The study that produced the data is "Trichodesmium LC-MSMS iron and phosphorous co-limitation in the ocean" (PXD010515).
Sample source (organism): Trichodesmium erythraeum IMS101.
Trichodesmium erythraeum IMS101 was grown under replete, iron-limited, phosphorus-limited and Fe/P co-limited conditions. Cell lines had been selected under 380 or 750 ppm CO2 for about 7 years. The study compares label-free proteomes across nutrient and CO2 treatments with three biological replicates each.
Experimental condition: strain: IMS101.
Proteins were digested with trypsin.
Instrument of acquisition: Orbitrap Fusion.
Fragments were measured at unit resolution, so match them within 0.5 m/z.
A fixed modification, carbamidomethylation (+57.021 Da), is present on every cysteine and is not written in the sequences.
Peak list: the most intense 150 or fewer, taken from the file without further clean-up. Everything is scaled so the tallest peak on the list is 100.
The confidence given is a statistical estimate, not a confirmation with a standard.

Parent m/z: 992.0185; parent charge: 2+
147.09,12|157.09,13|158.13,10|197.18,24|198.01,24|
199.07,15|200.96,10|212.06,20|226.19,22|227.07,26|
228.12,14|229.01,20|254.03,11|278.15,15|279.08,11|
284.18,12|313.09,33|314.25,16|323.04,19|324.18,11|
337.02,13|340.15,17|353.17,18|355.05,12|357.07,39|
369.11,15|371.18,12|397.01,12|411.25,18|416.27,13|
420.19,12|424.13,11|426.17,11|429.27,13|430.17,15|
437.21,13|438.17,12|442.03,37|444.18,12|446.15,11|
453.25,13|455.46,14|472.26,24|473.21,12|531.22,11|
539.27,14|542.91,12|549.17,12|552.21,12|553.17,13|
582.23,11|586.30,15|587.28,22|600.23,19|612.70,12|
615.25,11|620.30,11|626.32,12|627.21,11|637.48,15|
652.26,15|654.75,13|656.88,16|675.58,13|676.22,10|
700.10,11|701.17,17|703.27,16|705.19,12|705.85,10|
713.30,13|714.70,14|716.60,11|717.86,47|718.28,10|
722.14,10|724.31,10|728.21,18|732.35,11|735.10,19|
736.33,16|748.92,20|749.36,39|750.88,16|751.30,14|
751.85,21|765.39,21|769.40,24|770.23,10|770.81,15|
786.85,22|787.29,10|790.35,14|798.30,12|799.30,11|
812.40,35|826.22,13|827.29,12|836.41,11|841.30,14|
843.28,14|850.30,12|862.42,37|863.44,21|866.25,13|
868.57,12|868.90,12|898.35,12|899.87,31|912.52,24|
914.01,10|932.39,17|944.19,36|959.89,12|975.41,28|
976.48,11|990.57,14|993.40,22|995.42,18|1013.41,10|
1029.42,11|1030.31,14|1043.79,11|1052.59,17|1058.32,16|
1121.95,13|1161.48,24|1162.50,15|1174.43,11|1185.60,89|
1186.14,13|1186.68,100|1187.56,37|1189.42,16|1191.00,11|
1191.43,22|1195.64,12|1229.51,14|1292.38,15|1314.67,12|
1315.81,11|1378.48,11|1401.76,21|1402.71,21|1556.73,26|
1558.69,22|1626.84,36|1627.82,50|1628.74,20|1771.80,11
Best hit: NNQPQSEPILLYNPSLR
Confidence: near certain, 99%
Modified residues: none
Molecular formula: C87H139N25O28
Mass error: +0.2 ppm
Intensity explained: 20%
Cleavages seen: 10 of 16
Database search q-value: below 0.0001
Source protein: DUF3134 domain-containing protein (Tery_4590, Q10W08)
Observed mass: 1982.022 Da
Fragment annotation:
157.09,y1-H2O
200.96,a2
212.06,b2-NH3
229.01,b2
340.15,b3-NH3
357.07,b3
426.17,a4
437.21,b4-NH3
472.26,y4
582.23,b5
586.30,y5
652.26,b6-NH3
732.35,y6-NH3
749.36,y6
765.39,y13^2+
798.30,b7
862.42,y7
863.44,y7 M+1
1185.60,y10
1314.67,y11
1315.81,y11 M+1
1401.76,y12
1402.71,y12 M+1
1626.84,y14